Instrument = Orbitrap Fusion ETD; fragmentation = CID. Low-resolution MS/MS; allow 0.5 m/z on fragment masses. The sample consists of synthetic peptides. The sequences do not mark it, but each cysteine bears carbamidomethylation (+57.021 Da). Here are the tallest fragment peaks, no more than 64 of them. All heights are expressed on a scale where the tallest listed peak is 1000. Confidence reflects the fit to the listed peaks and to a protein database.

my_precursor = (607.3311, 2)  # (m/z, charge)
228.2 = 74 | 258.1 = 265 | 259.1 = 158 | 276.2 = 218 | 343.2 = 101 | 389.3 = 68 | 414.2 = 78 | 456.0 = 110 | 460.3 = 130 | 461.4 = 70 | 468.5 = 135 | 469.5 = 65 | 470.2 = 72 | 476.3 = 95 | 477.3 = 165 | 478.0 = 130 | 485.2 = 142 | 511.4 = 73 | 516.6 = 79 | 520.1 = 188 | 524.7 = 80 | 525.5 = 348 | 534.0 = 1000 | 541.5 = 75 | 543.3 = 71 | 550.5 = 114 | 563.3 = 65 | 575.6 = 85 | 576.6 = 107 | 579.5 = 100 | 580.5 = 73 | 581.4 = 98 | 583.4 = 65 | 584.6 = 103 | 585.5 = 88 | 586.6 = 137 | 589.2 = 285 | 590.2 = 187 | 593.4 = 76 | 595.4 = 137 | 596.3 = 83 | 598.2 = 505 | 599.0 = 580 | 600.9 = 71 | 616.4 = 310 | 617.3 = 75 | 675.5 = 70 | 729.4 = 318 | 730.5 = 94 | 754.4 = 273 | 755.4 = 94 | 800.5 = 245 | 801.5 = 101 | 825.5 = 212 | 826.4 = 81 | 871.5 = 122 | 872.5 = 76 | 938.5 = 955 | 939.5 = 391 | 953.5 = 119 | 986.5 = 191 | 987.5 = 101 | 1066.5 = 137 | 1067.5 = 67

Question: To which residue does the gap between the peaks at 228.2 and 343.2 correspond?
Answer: Gap: 115.0 | Match: aspartate (D) | Residue mass: 115.0

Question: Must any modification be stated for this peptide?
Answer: No modifications to list.

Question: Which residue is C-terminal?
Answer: Glutamate, E.

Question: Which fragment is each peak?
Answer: b2 228.2; y2-H2O 258.1; y2 276.2; b3 343.2; y3 389.3; b4 414.2; y4 460.3; b5 485.2; b10++ 534.0; p-H2O++ 598.2; y5 616.4; y5 isotope 617.3; y6 729.4; y6 isotope 730.5; b7 754.4; b7 isotope 755.4; y7 800.5; y7 isotope 801.5; b8 825.5; b8 isotope 826.4; y8 871.5; y8 isotope 872.5; b9 938.5; b9 isotope 939.5; y9 986.5; y9 isotope 987.5; b10 1066.5; b10 isotope 1067.5

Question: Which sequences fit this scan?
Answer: LNDAALRALQE
Probability correct: 99%

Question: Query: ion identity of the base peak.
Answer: The peak at m/z 534.0 is b10++: the first 10 residues (LNDAALRALQ), charge 2+.